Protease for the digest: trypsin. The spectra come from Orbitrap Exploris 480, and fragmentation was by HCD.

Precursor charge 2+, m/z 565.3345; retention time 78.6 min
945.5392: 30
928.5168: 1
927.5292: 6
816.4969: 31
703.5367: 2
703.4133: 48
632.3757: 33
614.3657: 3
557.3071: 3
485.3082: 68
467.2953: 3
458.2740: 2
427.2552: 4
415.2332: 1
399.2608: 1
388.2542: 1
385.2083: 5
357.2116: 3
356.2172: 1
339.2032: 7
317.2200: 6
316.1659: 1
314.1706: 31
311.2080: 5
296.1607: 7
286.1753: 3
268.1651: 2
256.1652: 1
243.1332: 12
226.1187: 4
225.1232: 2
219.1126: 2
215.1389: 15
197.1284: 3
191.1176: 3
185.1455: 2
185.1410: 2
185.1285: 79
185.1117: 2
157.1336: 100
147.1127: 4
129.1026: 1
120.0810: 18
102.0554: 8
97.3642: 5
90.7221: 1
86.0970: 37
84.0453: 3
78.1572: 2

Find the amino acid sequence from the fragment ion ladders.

At charge 2+, a precursor m/z of 565.3345 gives a neutral mass of 1128.654 Da.

y ladder from the C-terminus, baseline water + proton = 19.018:
y1 147.1127: +128.0949 = K
y3 317.2200: +170.1073 = a gap (could be A + V, or G + L/I, in either order)
y4 388.2542: +71.0342 = A
y5 485.3082: +97.0540 = P
y6 632.3757: +147.0675 = F
y7 703.4133: +71.0376 = A
y8 816.4969: +113.0836 = L/I
y9 945.5392: +129.0423 = E
Delta mass, final y ion to intact peptide (MH+): 184.12 = a gap (could be A + L/I, in either order)

b ladder, read from the N-terminal end, beginning with a proton (1.007):
b2 185.1285: +184.1212 = a gap (could be A + L/I, in either order)
b3 314.1706: +129.0421 = E
b4 427.2552: +113.0846 = L/I

Combined: <184.1212>ELAFPA<170.1073>K. These steps give only the mass of each gap. Read L as L or I.

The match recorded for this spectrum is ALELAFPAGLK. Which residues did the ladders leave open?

184.1212 Da is AL, whose residues add up to 184.121.
170.1073 Da is GL, whose residues add up to 170.106.
Peptide mass: 1128.654 Da (calculated).

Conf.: confident
Fragment matches:
84.0453: immonium E-H2O
86.0970: immonium L/I
102.0554: immonium E
120.0810: immonium F
129.1026: y1-H2O
147.1127: y1
157.1336: a2
185.1285: b2
191.1176: internal-AF-CO
215.1389: internal-LE-CO
219.1126: internal-AF
225.1232: internal-LE-H2O
226.1187: internal-PAG
243.1332: internal-LE
286.1753: a3
296.1607: b3-H2O
314.1706: b3
316.1659: internal-AFP
317.2200: y3
339.2032: internal-PAGL
356.2172: internal-LEL
388.2542: y4
399.2608: a4
427.2552: b4
485.3082: y5
632.3757: y6
703.4133: y7
816.4969: y8
927.5292: y9-H2O
928.5168: y9-NH3
945.5392: y9